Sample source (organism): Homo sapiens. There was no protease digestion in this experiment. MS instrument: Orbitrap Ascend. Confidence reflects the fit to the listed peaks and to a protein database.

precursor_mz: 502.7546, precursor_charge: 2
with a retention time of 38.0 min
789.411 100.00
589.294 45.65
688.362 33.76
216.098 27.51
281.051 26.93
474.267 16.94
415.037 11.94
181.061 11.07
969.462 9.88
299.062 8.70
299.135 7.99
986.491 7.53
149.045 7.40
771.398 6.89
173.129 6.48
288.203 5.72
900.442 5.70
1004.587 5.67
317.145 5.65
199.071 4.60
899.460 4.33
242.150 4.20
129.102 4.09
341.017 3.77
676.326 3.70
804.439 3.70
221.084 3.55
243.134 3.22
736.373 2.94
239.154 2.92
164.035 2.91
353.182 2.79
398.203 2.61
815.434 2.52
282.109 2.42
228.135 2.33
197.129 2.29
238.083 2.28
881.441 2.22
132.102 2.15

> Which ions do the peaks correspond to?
{"789.411": "y7+", "589.294": "y5+", "688.362": "y6+", "216.098": "b2+", "474.267": "y4+", "299.135": "b3-H2O+", "771.398": "y7-H2O+", "288.203": "y2+", "900.442": "y8-NH3+", "317.145": "b3+", "199.071": "b2-NH3+", "899.460": "y8-H2O+", "398.203": "b4-H2O+", "132.102": "y1+"}

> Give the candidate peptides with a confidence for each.
SQTVDADRL
Probability: 99%

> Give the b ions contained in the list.
b2 and b3.

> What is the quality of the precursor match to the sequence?
Computed m/z 502.7540, giving +1.2 ppm error.